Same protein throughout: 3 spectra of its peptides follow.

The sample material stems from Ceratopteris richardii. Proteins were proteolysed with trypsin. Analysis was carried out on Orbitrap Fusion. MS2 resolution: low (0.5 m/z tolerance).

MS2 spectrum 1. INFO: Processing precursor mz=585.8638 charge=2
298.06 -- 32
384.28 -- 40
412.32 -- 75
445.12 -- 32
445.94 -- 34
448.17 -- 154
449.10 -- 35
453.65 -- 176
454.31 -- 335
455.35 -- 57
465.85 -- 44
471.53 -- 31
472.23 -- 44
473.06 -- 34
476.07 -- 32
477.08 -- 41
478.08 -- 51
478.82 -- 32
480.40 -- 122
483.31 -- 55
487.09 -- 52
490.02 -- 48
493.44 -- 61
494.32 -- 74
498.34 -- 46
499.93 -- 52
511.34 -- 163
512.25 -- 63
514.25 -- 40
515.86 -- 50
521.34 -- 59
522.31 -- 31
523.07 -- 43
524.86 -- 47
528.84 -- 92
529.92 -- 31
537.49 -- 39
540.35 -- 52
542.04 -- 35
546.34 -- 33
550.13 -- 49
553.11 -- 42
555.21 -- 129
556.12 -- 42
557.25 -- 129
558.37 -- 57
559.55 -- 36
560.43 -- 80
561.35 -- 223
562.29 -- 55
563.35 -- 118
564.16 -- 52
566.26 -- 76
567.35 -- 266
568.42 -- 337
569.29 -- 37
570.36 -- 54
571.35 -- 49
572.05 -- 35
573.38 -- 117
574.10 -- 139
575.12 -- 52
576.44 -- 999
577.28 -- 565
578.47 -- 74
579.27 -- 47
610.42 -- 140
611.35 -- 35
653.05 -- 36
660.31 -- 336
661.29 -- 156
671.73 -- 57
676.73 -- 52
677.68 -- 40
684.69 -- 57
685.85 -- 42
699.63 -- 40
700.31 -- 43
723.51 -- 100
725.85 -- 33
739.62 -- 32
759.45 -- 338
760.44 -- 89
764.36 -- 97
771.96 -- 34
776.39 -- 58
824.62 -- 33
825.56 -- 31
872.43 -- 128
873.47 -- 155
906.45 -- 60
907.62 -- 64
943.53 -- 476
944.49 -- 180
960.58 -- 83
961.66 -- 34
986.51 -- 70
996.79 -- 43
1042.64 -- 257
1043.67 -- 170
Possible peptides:
1. KVALVVITGDR (prob. 99%)
Assignments: 384.28 = a4+; 412.32 = b4+; 448.17 = y4+; 449.10 = y4+ 13C; 494.32 = b5-NH3+; 511.34 = b5+; 512.25 = b5+ 13C; 561.35 = y5+; 562.29 = y5+ 13C; 576.44 = parent-H2O++; 610.42 = b6+; 611.35 = b6+ 13C; 660.31 = y6+; 661.29 = y6+ 13C; 723.51 = b7+; 759.45 = y7+; 760.44 = y7+ 13C; 824.62 = b8+; 872.43 = y8+; 943.53 = y9+; 944.49 = y9+ 13C; 1042.64 = y10+; 1043.67 = y10+ 13C

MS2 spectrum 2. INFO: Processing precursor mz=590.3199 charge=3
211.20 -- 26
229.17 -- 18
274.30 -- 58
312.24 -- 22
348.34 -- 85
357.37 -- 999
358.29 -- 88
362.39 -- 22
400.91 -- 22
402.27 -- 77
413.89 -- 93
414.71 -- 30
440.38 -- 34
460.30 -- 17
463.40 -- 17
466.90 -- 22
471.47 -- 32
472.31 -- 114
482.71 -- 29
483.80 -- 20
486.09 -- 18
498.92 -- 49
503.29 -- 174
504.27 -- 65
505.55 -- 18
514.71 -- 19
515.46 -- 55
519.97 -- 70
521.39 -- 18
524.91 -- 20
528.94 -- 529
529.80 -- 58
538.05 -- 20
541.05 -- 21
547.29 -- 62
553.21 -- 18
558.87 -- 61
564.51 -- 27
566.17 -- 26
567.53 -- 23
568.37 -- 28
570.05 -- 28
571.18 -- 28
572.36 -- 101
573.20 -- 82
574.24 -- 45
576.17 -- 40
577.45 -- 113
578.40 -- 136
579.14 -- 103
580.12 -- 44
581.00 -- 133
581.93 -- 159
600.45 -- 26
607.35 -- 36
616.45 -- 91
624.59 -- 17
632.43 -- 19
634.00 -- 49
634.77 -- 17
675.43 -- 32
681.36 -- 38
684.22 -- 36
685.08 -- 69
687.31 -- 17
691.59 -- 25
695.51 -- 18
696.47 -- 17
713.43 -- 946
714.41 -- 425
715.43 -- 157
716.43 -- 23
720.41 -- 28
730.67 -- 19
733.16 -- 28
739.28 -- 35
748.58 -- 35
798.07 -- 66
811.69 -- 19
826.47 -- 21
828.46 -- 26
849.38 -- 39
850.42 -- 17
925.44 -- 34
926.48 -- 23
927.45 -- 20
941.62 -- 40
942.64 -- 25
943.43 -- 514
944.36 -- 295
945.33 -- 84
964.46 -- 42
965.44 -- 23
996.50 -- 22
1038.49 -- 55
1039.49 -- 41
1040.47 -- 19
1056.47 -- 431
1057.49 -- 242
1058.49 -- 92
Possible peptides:
1. QIQTEDIDIPLTQVR (prob. 99%)
Assignments: 274.30 = y2+; 357.37 = y6++; 402.27 = y3+; 413.89 = y7++; 472.31 = b8++; 503.29 = y4+; 504.27 = y4+ 13C; 528.94 = b9++; 572.36 = a5+; 577.45 = b10++; 616.45 = y5+; 713.43 = y6+; 714.41 = y6+ 13C; 826.47 = y7+; 828.46 = b7+; 925.44 = b8-H2O+; 926.48 = b8-H2O+ 13C; 941.62 = y8+; 942.64 = y8+ 13C; 943.43 = b8+; 944.36 = b8+ 13C; 1038.49 = b9-H2O+; 1056.47 = b9+; 1057.49 = b9+ 13C

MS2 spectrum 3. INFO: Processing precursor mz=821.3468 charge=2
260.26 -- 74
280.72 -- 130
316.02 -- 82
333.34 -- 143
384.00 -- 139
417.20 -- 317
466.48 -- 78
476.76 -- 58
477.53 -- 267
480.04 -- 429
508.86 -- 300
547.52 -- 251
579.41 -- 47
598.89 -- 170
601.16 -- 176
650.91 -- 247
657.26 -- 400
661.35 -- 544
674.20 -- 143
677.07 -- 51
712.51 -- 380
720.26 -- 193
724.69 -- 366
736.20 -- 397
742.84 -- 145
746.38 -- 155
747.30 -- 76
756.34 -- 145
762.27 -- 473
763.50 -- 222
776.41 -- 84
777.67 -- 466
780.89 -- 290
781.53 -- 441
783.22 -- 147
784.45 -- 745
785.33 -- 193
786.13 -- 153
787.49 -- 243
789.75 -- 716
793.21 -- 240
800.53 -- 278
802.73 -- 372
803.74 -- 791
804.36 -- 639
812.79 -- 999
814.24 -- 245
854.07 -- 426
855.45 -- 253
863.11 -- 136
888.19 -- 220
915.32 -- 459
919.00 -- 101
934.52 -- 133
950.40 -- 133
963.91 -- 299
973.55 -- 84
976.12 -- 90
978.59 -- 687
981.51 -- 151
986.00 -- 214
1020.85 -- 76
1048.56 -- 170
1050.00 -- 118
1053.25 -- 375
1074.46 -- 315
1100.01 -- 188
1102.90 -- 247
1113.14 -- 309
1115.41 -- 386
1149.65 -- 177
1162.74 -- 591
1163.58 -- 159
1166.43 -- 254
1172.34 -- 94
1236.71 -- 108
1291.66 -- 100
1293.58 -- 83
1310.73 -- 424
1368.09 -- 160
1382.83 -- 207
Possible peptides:
1. M[Oxidation]NAM[Oxidation]NNASDNASELK (prob. 99%)
Assignments: 260.26 = y2+; 316.02 = b3-NH3+; 333.34 = b3+; 480.04 = b4+; 547.52 = y5+; 661.35 = y6+; 776.41 = y7+; 934.52 = y9+; 981.51 = b9+; 1048.56 = y10+; 1162.74 = y11+; 1163.58 = y11+ 13C; 1166.43 = b11+

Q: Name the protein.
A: F-ATPase gamma subunit (KP509_22G059100, A0A8T2S5K9).

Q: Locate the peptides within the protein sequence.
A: QIQTEDIDIPLTQVR (118-132), KVALVVITGDR (136-146), MNAMNNASDNASELK (339-353).

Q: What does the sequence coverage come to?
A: Covered residues: 41/383 (11%).